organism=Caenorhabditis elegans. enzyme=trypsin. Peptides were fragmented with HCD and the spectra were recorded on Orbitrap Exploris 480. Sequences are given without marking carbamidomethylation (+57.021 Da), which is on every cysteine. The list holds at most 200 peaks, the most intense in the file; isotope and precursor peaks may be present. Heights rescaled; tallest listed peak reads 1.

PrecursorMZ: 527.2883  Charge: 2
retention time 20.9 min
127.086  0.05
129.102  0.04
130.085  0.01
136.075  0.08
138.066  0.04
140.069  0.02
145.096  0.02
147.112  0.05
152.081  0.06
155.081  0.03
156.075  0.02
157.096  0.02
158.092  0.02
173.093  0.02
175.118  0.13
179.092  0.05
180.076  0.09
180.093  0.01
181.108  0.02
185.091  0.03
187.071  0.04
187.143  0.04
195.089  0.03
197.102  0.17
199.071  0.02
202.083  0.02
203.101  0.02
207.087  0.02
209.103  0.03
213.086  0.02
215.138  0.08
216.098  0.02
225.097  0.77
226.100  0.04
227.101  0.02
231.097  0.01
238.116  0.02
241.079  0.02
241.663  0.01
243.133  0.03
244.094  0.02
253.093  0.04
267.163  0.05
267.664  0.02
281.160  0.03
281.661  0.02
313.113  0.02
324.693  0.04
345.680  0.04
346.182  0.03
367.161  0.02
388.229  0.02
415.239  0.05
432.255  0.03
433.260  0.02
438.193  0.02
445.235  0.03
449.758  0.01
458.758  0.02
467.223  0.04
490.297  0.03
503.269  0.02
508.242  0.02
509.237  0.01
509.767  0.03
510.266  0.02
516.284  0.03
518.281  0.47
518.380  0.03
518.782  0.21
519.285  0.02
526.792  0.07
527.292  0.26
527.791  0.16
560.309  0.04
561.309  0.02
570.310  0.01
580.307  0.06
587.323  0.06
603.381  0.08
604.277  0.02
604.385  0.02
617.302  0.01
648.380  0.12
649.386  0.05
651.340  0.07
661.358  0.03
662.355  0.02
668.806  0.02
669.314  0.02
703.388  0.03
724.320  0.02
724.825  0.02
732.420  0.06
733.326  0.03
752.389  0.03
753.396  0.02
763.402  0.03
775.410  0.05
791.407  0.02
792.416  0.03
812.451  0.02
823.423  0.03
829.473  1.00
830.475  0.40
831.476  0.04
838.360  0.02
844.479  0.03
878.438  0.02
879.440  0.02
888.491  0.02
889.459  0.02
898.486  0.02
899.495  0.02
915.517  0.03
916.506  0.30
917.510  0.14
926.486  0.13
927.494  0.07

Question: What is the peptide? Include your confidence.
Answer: HSPELTLTR
ID confidence: very strong

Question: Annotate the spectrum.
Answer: 175.118 y1 | 490.297 y4 | 603.381 y5 | 732.420 y6 | 829.473 y7 | 415.239 y7^2+ | 916.506 y8 | 458.758 y8^2+ | 225.097 b2 | 158.092 y1-17 | 812.451 y7-17 | 898.486 y8-18 | 207.087 b2-18 | 197.102 a2 | 518.281 p-18^2+ | 157.096 internal SP-28 | 185.091 internal SP | 187.143 internal LT-28 | 215.138 internal LT | 227.101 internal PE | 243.133 internal EL | 226.100 b2 isotope | 518.782 p-18^2+ isotope | 519.285 p-18^2+ 2nd isotope | 604.385 y5 isotope | 830.475 y7 isotope | 831.476 y7 2nd isotope | 917.510 y8 isotope

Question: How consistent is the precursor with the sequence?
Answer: Theoretical m/z 527.2880; mass error +0.6 ppm.

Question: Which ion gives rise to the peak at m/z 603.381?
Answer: m/z: 603.381 | Ion: y5 | Description: the last 5 residues (LTLTR), charge 1+